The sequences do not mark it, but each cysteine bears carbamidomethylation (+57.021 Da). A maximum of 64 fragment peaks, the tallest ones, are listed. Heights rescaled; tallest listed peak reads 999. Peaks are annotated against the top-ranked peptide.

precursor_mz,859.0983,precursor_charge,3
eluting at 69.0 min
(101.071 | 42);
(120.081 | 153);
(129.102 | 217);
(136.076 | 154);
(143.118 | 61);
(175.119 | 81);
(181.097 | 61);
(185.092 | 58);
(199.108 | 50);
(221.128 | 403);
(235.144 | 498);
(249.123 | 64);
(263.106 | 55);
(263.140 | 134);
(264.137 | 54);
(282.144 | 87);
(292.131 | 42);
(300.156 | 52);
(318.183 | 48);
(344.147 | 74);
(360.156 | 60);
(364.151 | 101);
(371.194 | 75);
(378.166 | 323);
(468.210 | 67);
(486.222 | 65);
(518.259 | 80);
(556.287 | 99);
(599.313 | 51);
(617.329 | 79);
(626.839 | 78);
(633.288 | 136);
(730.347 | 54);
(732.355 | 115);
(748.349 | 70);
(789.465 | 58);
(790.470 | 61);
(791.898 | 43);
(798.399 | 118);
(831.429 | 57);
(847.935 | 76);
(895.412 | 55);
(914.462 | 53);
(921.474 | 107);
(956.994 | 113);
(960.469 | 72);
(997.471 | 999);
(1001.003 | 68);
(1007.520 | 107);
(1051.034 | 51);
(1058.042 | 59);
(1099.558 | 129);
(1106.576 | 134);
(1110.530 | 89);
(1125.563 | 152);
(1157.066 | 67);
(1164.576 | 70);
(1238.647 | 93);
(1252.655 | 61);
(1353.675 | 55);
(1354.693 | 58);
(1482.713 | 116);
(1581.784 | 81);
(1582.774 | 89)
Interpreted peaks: -
Interpretation: unassigned

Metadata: The study's record names Mus musculus and Rattus norvegicus. Peptides were produced with trypsin as the protease.